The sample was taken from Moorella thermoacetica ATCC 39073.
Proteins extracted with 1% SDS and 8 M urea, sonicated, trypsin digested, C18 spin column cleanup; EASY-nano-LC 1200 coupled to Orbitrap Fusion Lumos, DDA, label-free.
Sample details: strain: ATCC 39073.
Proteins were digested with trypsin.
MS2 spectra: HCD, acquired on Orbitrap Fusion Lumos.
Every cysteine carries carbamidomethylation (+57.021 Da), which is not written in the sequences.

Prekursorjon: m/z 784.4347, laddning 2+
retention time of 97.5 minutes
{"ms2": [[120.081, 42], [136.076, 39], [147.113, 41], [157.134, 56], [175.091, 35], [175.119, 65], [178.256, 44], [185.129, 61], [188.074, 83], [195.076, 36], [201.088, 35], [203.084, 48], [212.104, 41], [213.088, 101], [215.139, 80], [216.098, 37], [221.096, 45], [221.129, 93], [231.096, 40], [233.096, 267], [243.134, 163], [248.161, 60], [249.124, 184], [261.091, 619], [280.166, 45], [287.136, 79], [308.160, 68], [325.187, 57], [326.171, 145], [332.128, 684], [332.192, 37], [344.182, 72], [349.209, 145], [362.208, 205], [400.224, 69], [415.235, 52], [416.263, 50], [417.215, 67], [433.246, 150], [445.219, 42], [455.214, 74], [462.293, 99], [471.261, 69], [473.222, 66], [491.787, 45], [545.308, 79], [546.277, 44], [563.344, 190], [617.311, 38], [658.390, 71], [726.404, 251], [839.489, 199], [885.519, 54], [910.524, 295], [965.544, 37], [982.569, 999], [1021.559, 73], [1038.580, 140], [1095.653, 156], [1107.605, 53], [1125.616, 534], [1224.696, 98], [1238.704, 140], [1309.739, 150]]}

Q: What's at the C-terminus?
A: The residue is arginine (R).

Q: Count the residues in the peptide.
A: 13 amino acid residues.

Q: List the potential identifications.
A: ETLELPNLIEIQR
Estimated probability: 0.90

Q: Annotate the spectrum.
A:
y8	982.569
y9	1095.653
b3-18	326.171
b2-18	213.088
y10	1224.696
y4	545.308
b4-18	455.214
b3	344.182
y5	658.390
b4	473.222
y1	175.119
LPN internal	325.187
y7	885.519
y3	416.263
y8^2	491.787
b2	231.096
y8-17	965.544
Looks chimeric with: MEALSQALYTLTTK (2+, m/z 785.42): y1 147.113, y2 248.161, b2 261.091, b3 332.128, y3 349.209, y4 462.293, y5 563.344, y6 726.404, y7 839.489, y8 910.524, y9 1038.580, y10 1125.616, y11 1238.704, y12 1309.739